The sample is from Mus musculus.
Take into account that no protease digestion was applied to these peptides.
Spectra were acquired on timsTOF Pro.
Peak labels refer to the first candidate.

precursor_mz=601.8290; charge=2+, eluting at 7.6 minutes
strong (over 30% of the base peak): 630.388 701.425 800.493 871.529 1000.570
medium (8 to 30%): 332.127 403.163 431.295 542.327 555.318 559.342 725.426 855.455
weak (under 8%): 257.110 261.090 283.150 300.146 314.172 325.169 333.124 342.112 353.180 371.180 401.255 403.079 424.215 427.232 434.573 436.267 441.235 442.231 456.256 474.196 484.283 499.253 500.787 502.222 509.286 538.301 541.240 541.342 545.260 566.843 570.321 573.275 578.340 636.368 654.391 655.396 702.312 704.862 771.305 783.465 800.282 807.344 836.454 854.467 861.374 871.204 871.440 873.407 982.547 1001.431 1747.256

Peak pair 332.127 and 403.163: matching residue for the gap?
The peaks are 71.036 apart, matching alanine (A) with residue mass 71.037.

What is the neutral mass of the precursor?
1201.643 Da, from (m/z − 1.00728) × 2.

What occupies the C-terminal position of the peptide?
Lysine, K.

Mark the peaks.
  431.295 y4
  630.388 y6
  701.425 y7
  800.493 y8
  871.529 y9
  436.267 y9 2+
  1000.570 y10
  500.787 y10 2+
  332.127 b3
  403.163 b4
  542.327 y5-NH3
  783.465 y8-NH3
  261.090 internal ME

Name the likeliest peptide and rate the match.
AMEAVAAQGKVK
How sure: 99%
Also possible: none found

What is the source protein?
Phosphoglycerate mutase 1 (Pgam1, Q9DBJ1), residues 242 to 253.

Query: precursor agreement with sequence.
The theoretical value, m/z 601.8317, yields a relative error of -4.5 ppm.

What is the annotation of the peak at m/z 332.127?
The peak at m/z 332.127 is b3: the first 3 residues (AME), charge 1+.

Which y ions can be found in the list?
y4, y6, y7, y8, y9 and y10.